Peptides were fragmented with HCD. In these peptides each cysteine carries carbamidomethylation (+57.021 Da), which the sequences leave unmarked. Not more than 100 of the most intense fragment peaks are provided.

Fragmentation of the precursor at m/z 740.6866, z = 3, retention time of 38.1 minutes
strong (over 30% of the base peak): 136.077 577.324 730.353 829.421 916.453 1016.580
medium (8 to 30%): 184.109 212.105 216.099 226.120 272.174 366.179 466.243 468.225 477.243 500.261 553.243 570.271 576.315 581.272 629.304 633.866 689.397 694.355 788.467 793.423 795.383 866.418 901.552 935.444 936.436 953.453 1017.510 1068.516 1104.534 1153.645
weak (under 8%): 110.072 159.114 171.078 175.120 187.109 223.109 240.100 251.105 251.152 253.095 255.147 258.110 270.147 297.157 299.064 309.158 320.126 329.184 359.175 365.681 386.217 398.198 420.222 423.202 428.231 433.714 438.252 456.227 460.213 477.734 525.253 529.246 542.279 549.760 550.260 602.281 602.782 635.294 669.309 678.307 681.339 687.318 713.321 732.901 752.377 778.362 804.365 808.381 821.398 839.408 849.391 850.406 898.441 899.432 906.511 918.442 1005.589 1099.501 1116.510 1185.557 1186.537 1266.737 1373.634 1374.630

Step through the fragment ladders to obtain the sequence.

Neutral precursor mass: 2219.038 Da, from m/z 740.6866 at charge 3+.

We read the y series from the C-terminus, starting from water plus a proton (19.018):
y1 175.120: +156.102 = R
y2 272.174: +97.054 = P
y3 386.217: +114.043 = N
y4 500.261: +114.044 = N
y5 629.304: +129.043 = E
y6 730.353: +101.049 = T
y7 829.421: +99.068 = V
y8 916.453: +87.032 = S
y9 1017.510: +101.057 = T
y10 1104.534: +87.024 = S
Whole peptide (MH+) minus the last y ion: 1115.51 = a gap, not read here

From a start of one proton (1.007), the b ions read from the N-terminal end:
b2 212.105: +211.098 = maybe N + P; order not shown
b3 309.158: +97.053 = P
b4 423.202: +114.044 = N
b5 570.271: +147.069 = F
b7 795.383: +225.112 = maybe P + Q; order not shown
b8 866.418: +71.035 = A
b9 953.453: +87.035 = S
b10 1116.510: +163.057 = Y

From these steps alone: <211.098>PNF<225.112>ASYSTSVTENNPR.

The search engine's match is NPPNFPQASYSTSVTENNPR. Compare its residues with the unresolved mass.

- NP: calculated 211.096, observed 211.098
- PQ: calculated 225.111, observed 225.112
Total: 2219.024 Da calculated, 2219.038 Da from the precursor.

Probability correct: 0.99
Interpreted peaks: y1 175.120, y2 272.174, y3 386.217, y4 500.261, y5 629.304, y6 730.353, y6++ 365.681, y7 829.421, y8 916.453, y9 1017.510, y10 1104.534, y16++ 899.432, b2 212.105, b3 309.158, b4 423.202, b5 570.271, b7 795.383, b8 866.418, b9 953.453, b10 1116.510, y2-NH3 255.147, y6-NH3 713.321, y8-H2O 898.441, y12-NH3++ 669.309, b5-NH3 553.243, b7-NH3 778.362, b8-NH3 849.391, b9-H2O 935.444, b10-NH3 1099.501, a2 184.109, a5 542.279, internal SV-CO 159.114, internal SV 187.109, internal SY-CO 223.109, internal PQ 226.120, internal SY 251.105, internal PQA 297.157, internal PNF 359.175, internal PPNF 456.227, internal PPNFPQ 681.339, imm Y 136.077